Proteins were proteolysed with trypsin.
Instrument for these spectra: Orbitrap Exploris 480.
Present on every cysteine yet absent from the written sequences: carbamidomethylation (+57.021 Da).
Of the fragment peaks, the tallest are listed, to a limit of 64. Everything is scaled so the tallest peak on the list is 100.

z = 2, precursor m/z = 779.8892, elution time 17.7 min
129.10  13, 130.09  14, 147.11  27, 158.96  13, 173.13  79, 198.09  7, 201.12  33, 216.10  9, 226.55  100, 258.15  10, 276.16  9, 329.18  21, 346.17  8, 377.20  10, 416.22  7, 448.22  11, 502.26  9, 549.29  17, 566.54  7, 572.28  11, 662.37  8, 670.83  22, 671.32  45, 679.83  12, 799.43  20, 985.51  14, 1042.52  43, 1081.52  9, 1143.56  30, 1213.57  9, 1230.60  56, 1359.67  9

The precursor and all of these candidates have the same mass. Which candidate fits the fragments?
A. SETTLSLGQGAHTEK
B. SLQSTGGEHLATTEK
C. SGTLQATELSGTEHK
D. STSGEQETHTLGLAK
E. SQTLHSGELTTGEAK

(B)
Matched ions (b and y): 3 for A, 16 for B, 1 for C, 2 for D and 3 for E.

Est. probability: 0.99
Fragment ions: y1 147.11 | y2 276.16 | y3 377.20 | y5 549.29 | y6 662.37 | y7 799.43 | y9 985.51 | y10 1042.52 | y11 1143.56 | y11++ 572.28 | y12 1230.60 | y13++ 679.83 | b2 201.12 | b3 329.18 | b4 416.22 | b11 1081.52 | y1-H2O 129.10 | y1-NH3 130.09 | y2-H2O 258.15 | y12-NH3 1213.57 | y13-H2O++ 670.83 | y13-NH3++ 671.32 | a2 173.13 | internal-QS-H2O 198.09 | internal-QS 216.10